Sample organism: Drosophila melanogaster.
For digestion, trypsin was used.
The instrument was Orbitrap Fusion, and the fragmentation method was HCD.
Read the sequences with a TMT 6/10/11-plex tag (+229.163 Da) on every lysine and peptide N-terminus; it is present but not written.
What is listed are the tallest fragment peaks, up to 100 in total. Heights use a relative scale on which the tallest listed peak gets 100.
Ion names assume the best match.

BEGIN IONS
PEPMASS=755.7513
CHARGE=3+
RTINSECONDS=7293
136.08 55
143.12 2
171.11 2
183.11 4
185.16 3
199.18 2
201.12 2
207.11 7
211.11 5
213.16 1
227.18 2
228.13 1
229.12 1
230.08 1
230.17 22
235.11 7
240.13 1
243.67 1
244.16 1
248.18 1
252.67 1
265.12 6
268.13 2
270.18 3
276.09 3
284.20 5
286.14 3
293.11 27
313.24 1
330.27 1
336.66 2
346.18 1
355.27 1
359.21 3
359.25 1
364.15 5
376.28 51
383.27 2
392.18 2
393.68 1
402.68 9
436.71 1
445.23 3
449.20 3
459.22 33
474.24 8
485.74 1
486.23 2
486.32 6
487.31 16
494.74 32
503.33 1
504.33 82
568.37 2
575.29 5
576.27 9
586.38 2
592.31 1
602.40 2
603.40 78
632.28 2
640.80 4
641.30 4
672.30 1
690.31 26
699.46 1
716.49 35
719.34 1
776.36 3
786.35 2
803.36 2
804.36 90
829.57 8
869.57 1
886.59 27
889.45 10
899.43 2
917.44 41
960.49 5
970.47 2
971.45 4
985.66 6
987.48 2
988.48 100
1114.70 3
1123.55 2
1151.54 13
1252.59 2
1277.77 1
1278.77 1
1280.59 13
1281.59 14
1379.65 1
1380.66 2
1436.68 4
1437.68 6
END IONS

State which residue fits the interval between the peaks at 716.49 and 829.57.
The difference is 113.08, which corresponds to leucine or isoleucine (L/I), residue mass 113.08.

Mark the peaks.
376.28 [y1+ +K], 504.33 [y2+ +Q], 252.67 [y2++], 603.40 [y3+ +V], 716.49 [y4+ +L], 829.57 [y5+ +L], 886.59 [y6+ +G], 985.66 [y7+ +V], 1114.70 [y8+ +E], 1277.77 [y9+ +Y], 359.21 [b1+ +E], 474.24 [b2+ +D], 575.29 [b3+ +T], 690.31 [b4+ +D], 804.36 [b5+ +N], 917.44 [b6+ +L], 988.48 [b7+ +A], 1151.54 [b8+ +Y], 1280.59 [b9+ +E], 1379.65 [b10+ +V], 1436.68 [b11+ +G], 359.25 [y1-NH3+], 486.32 [y2-H2O+], 487.31 [y2-NH3+], 244.16 [y2-NH3++], 586.38 [y3-NH3+], 699.46 [y4-NH3+], 869.57 [y6-NH3+], 672.30 [b4-H2O+], 786.35 [b5-H2O+], 899.43 [b6-H2O+], 970.47 [b7-H2O+], 971.45 [b7-NH3+], 776.36 [a5+], 889.45 [a6+], 960.49 [a7+], 1123.55 [a8+], 1252.59 [a9+], 143.12 [internal-GL-CO], 171.11 [internal-GL], 185.16 [internal-LV-CO], 199.18 [internal-LL-CO], 201.12 [internal-EV-CO], 207.11 [internal-AY-CO], 211.11 [internal-EV-H2O], 213.16 [internal-LV], 227.18 [internal-LL], 228.13 [internal-NL], 229.12 [internal-EV], 230.08 [internal-DN], 235.11 [internal-AY], 265.12 [internal-YE-CO], 268.13 [internal-EVG-H2O], 270.18 [internal-VGL], 284.20 [internal-GLL], 286.14 [internal-EVG], 293.11 [internal-YE], 364.15 [internal-AYE], 383.27 [internal-VGLL], 392.18 [internal-YEV], 449.20 [internal-YEVG], 136.08 [imm. Y], 230.17 [intact tag], 1278.77 [y9+ iso1], 1281.59 [b9+ iso1], 1380.66 [b10+ iso1], 1437.68 [b11+ iso1]

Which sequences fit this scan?
EDTDNLAYEVGLLVQK [0.99]

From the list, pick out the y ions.
y1, y2, y3, y4, y5, y6, y7, y8 and y9.

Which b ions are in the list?
b1, b2, b3, b4, b5, b6, b7, b8, b9, b10 and b11.

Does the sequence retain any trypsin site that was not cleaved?
Zero missed sites.

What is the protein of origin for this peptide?
Phosphoacetylglucosamine mutase (nst, Q9VTZ4), residues 516 to 531.